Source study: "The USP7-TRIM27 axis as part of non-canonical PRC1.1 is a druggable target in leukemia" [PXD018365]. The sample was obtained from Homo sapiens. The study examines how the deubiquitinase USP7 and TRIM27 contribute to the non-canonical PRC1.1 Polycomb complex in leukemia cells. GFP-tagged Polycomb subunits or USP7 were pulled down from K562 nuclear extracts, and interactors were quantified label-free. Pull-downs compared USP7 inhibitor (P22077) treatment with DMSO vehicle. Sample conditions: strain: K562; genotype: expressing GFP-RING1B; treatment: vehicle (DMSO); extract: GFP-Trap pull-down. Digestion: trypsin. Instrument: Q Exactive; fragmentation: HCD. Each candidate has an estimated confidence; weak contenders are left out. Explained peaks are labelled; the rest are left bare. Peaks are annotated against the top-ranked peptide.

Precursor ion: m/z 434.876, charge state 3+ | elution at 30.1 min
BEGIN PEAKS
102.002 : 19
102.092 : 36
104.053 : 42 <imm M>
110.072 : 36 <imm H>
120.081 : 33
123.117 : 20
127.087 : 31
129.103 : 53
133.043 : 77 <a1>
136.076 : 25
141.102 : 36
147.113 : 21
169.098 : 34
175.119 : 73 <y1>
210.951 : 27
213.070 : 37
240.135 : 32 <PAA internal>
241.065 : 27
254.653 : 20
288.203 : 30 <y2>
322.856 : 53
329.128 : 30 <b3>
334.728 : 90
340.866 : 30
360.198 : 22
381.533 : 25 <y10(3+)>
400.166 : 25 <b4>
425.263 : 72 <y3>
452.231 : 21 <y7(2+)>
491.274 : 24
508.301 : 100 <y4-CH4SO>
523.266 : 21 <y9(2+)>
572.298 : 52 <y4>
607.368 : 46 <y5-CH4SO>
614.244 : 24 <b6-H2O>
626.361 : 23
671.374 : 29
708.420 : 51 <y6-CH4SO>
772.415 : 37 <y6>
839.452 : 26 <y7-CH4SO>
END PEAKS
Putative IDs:
1. C[Carbamidomethyl]PAAMTVM[Oxidation]HLR	0.99
PTMs: carbamidomethylation on C1 and oxidation on M8 | Chemical formula: C53H91N17O15S3 | Cleavages seen: 9 of 10 | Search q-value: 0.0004 | Order not fixed by the main ion series: T6-V7